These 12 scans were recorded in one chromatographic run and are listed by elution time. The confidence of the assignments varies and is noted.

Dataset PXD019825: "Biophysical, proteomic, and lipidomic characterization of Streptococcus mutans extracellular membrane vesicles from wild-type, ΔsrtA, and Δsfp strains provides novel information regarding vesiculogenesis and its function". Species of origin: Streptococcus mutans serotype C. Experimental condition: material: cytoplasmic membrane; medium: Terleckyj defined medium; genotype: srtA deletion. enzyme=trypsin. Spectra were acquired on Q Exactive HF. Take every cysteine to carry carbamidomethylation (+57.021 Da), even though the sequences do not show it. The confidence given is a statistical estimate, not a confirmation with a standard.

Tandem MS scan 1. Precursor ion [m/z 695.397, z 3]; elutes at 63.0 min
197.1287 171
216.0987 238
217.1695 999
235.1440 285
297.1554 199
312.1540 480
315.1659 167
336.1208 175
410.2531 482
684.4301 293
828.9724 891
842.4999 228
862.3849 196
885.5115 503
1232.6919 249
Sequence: VSQLPVDIFDKGTPVVNKK, probability 0.90
Fragment matches:
684.4301: y6
842.4999: y8
1232.6919: y11
828.9724: y15²⁺
885.5115: y16²⁺
315.1659: b3
297.1554: b3-H2O
197.1287: internal PV
216.0987: internal SQ
312.1540: internal PVD

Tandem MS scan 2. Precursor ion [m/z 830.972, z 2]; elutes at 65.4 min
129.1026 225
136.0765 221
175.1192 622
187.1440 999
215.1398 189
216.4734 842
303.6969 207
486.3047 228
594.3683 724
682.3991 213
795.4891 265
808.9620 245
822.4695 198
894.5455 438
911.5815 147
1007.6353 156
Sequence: TIGSDYIVLGRPITR, probability 0.90
Fragment matches:
175.1192: y1
486.3047: y4
911.5815: y8
594.3683: y10²⁺
215.1398: b2
682.3991: y6-NH3
795.4891: y7-NH3
1007.6353: y9-NH3
187.1440: a2
822.4695: p-NH3²⁺
136.0765: imm. Y

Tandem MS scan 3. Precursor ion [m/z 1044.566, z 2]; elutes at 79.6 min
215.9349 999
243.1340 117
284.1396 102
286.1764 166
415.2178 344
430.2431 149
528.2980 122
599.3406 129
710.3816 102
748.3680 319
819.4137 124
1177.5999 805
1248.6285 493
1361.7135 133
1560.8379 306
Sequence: TAIEIAQLAPSAHNIQPWK, probability 0.90
Fragment matches:
430.2431: y3
1177.5999: y10
1248.6285: y11
1361.7135: y12
1560.8379: y14
286.1764: b3
415.2178: b4
528.2980: b5
599.3406: b6
710.3816: b7-NH3
243.1340: internal IE
284.1396: internal PW

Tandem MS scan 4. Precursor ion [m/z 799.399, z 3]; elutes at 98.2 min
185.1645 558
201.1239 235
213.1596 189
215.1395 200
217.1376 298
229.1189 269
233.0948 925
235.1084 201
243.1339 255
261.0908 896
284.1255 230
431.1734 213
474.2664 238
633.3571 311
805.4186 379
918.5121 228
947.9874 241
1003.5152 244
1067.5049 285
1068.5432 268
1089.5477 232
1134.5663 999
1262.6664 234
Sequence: MELEVFAGQEKSELSMIEVAR, probability 0.90
Fragment matches:
474.2664: y4
805.4186: y7
918.5121: y8
1134.5663: y10
1262.6664: y11
1068.5432: y19²⁺
261.0908: b2
229.1189: y4-NH3²⁺
1003.5152: y18-NH3²⁺
1067.5049: b19-NH3²⁺
233.0948: a2
201.1239: internal LS
215.1395: internal EL-CO
243.1339: internal EL

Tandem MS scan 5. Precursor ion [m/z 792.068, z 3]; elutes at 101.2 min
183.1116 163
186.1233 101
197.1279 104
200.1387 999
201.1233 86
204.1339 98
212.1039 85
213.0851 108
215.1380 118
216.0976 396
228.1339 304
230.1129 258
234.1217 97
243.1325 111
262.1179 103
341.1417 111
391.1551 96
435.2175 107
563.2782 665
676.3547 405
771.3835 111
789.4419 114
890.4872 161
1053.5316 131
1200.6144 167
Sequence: NINFELEEGKFYTLLGASGSGK, probability 0.90
Fragment matches:
204.1339: y2
435.2175: y5
563.2782: y7
676.3547: y8
789.4419: y9
890.4872: y10
1053.5316: y11
1200.6144: y12
228.1339: b2
186.1233: y2-H2O
200.1387: a2
197.1279: internal TL-H2O
215.1380: internal TL
216.0976: internal GAS
234.1217: internal NF-CO
243.1325: internal EL
262.1179: internal NF

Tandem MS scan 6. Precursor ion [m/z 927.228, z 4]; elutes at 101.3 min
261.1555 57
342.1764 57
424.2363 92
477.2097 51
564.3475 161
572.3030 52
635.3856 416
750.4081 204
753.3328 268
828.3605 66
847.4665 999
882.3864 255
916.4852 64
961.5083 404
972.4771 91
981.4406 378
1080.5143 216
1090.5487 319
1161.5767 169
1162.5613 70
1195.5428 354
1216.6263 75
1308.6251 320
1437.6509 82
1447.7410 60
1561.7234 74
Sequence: TFNNINQVGLKELGNKFQVDGDLAENPDAYIIR, probability 0.90
Fragment matches:
564.3475: y4
635.3856: y5
750.4081: y6
847.4665: y7
424.2363: y7²⁺
961.5083: y8
1090.5487: y9
1161.5767: y10
1561.7234: y14
477.2097: b4
1216.6263: b22²⁺
342.1764: internal NNI

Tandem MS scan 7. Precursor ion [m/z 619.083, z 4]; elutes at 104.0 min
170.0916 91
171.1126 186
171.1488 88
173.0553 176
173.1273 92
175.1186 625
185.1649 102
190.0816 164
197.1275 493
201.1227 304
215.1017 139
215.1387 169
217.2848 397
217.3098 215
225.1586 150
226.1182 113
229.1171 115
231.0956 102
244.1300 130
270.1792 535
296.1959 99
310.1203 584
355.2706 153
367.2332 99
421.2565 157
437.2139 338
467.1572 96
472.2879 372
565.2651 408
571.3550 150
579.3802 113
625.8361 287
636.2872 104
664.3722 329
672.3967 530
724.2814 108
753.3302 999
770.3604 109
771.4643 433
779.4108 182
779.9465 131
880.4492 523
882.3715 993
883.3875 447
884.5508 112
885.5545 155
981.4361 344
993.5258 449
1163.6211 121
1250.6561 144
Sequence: IGVLPVVDGNQMSGIITDKDVFR, probability 0.99
Fragment matches:
175.1186: y1
421.2565: y3
664.3722: y5
779.4108: y6
880.4492: y7
993.5258: y8
1163.6211: y10
1250.6561: y11
625.8361: y11²⁺
171.1126: b2
270.1792: b3
579.3802: b6
296.1959: internal PVV
367.2332: internal GVLP
Another precursor seems to contribute: GMETELDVVEGMQFDR [z=3] - y3 437.2139, y4 565.2651, y6 753.3302, y7 882.3715, y8 981.4361

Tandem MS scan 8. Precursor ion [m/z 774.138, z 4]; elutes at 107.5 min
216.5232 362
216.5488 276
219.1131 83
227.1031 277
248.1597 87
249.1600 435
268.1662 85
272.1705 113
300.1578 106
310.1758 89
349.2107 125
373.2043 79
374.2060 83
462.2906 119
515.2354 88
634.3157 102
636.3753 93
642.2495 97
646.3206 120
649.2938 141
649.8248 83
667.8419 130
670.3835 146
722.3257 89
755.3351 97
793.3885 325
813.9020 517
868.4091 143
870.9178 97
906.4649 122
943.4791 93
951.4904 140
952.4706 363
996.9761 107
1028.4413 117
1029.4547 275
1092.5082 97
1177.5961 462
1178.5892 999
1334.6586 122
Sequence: FAAGADLFLADVYLYEGNENHIAHLTTK, probability 0.90
Fragment matches:
248.1597: y2
349.2107: y3
462.2906: y4
670.3835: y6
1334.6586: y12
667.8419: y12²⁺
813.9020: y14²⁺
219.1131: b2
646.3206: b7
793.3885: b8
906.4649: b9

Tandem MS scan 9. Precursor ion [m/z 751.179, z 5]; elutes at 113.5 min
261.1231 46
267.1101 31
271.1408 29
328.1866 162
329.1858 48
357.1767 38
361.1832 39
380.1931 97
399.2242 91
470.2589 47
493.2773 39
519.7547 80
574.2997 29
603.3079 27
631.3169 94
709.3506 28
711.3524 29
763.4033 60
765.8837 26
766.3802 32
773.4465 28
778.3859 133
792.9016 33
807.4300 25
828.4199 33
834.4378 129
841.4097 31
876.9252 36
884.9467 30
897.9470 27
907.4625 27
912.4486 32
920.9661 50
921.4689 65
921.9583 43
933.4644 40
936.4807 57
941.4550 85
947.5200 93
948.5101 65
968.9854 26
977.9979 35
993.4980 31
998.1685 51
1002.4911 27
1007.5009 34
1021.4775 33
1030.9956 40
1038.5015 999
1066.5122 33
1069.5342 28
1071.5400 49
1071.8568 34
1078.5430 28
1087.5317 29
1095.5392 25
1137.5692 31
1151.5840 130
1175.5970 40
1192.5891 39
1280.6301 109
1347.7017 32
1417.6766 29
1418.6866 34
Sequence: DVIAAAGYGQAFTHGIGHGIGLDIHEIPYFGNVEGR, probability 0.90
Fragment matches:
361.1832: y3
574.2997: y5
631.3169: y6
778.3859: y7
941.4550: y8
1038.5015: y9
519.7547: y9²⁺
1151.5840: y10
1280.6301: y11
1417.6766: y12
709.3506: y12²⁺
765.8837: y13²⁺
993.4980: y18²⁺
1175.5970: y22²⁺
328.1866: b3
399.2242: b4
470.2589: b5
912.4486: b19²⁺
968.9854: b20²⁺
1021.4775: y9-NH3
261.1231: internal PY
267.1101: internal HE
271.1408: internal GNV
380.1931: internal IHE
493.2773: internal IHEI
766.3802: y13²⁺ M+1
1418.6866: y12 M+1

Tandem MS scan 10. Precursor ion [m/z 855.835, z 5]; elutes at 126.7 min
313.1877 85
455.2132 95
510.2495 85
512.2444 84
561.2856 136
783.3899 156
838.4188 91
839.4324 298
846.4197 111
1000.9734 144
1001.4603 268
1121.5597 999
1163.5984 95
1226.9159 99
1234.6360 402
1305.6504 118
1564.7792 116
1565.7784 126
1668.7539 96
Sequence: ALAQLTPEIDAFYQKHWDEDILLGCILPWKAEAYEK, probability 0.60
Fragment matches:
510.2495: y4
838.4188: y7
1121.5597: y9
561.2856: y9²⁺
1234.6360: y10
1564.7792: y13
839.4324: y14²⁺
313.1877: internal LAQ
455.2132: internal PEID
1565.7784: y13 M+1

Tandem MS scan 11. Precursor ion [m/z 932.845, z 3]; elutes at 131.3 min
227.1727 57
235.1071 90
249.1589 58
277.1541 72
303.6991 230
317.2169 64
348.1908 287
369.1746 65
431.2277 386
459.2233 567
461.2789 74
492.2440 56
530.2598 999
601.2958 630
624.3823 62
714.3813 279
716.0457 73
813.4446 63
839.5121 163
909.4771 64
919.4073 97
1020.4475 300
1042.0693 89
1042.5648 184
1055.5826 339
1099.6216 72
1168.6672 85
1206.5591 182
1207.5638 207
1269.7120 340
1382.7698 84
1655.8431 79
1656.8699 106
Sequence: [Gln->pyro-Glu]-QAYIAAIVSGLAGDTITITDSKGHIVAK, probability 0.90
Fragment matches:
317.2169: y3
624.3823: y6
839.5121: y8
1055.5826: y10
1168.6672: y11
1269.7120: y12
1042.0693: y21²⁺
459.2233: b4
530.2598: b5
601.2958: b6
714.3813: b7
813.4446: b8
431.2277: a4
235.1071: internal AY
249.1589: internal YI-CO
277.1541: internal YI
348.1908: internal AYI
1042.5648: y21²⁺ M+1

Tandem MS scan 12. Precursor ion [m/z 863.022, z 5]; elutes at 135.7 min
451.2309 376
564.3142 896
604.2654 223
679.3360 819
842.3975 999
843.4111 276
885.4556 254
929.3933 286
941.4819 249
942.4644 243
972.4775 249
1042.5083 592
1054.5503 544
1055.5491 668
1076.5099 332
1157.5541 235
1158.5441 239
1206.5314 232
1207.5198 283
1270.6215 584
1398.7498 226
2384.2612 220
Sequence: EAIGNNSNELVSLDLDKAESENEAIQEKIDSLYDIFER, probability 0.90
Fragment matches:
451.2309: y3
564.3142: y4
679.3360: y5
842.3975: y6
1042.5083: y8
1157.5541: y9
1270.6215: y10
1398.7498: y11
929.3933: b9
942.4644: b18²⁺